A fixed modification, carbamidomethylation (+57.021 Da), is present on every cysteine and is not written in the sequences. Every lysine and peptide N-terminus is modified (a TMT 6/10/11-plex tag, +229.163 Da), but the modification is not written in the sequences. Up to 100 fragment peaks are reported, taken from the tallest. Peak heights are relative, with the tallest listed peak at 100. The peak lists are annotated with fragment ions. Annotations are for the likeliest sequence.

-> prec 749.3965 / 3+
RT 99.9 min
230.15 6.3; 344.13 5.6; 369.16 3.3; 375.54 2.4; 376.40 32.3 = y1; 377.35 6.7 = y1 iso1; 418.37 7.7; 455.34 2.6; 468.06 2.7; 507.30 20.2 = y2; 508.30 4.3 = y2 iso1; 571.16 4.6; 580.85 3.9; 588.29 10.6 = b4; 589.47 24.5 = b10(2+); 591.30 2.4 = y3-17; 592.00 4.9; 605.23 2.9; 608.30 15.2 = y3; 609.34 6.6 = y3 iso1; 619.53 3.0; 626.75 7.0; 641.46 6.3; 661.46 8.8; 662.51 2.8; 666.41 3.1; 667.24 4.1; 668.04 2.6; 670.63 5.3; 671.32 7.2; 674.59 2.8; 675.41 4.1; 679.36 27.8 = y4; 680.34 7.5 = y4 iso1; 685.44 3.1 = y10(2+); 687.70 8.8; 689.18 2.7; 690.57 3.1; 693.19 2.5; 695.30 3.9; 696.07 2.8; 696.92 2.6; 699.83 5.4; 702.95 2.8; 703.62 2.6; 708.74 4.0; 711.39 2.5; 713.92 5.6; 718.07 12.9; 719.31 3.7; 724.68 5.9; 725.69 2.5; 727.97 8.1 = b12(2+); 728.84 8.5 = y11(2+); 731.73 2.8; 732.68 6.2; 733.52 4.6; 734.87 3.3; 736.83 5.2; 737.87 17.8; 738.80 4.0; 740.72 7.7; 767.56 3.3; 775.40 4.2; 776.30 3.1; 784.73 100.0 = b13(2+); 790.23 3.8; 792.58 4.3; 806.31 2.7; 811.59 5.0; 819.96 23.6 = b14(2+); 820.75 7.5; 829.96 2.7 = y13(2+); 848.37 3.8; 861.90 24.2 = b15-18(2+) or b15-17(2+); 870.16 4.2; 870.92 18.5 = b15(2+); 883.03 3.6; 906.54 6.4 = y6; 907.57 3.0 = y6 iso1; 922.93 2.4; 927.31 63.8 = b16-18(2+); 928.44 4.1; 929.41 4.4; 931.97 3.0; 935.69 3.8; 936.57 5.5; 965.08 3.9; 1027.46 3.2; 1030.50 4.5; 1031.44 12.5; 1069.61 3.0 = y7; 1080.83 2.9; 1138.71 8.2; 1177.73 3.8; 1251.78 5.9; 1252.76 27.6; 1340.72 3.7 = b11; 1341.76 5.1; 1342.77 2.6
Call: SGTITTSDNAYNIATMK
Confidence: firm, 99%
Lower-ranked matches: none found
Chemical formula: C90[13C]8H162N22[15N]2O33S | Theoretical neutral mass: 2245.1666 Da | Mass error: +0.5 ppm | Intensity explained: 53% | Bond coverage: 10 of 16 | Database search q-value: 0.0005 | Neutral mass: 2245.168 Da | Stretches of unproven order: S1-I4, D8-A10

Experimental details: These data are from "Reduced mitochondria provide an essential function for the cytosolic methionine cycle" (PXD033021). The biological source of the sample is Paratrimastix pyriformis. Peptides were generated by digestion with trypsin. MS/MS on Orbitrap Fusion, fragmentation by CID. The fragment scans are low resolution (about ±0.5 m/z).